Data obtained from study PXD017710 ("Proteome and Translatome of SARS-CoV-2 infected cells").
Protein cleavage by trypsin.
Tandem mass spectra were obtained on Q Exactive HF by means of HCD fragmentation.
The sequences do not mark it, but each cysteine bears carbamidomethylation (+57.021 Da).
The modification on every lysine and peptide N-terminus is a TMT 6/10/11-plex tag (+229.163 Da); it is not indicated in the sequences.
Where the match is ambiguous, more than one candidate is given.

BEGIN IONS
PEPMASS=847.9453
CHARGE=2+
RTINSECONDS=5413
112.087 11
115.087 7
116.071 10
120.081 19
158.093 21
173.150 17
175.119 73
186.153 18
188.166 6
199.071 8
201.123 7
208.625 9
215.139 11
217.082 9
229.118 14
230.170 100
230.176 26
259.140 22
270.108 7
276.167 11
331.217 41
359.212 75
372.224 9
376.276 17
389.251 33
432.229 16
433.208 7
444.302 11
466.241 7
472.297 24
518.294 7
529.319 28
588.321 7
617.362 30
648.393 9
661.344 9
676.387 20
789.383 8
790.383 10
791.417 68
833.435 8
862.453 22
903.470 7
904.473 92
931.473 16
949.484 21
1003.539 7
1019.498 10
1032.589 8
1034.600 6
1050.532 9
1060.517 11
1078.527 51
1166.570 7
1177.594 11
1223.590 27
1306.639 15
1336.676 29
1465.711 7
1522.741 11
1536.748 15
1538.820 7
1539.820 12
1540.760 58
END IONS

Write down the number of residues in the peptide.
Peptide length = 13 residues.

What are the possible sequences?
ELGFDASEVELTR
Chance of being right: 99%

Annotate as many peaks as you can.
intact tag	230.170
y8	904.473
b1	359.212
y1	175.119
b5	791.417
b8	1078.527
a1	331.217
y3	389.251
y5	617.362
y12	1336.676
b3	529.319
y11	1223.590
b2	472.297
b6	862.453
y2-NH3	259.140
y1-NH3	158.093
b7	949.484
b4	676.387
imm. F	120.081
b7-H2O	931.473
b10	1306.639
int(EV)	229.118
b8-H2O	1060.517
b9	1177.594
y2	276.167
imm. R-NH3	112.087
a2	444.302
int(LT)	215.139
y9	1019.498
a4	648.393
a8	1050.532
y3-NH3	372.224
int(SE)	217.082
y7	833.435
int(SE-H2O)	199.071
y4	518.294
int(LGFD)	433.208
int(EV-CO)	201.123
y10	1166.570

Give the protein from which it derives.
CCN family member 1 (CCN1, O00622), residues 182 to 194.

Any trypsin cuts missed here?
No missed sites.

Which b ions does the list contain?
b1, b2, b3, b4, b5, b6, b7, b8, b9 and b10.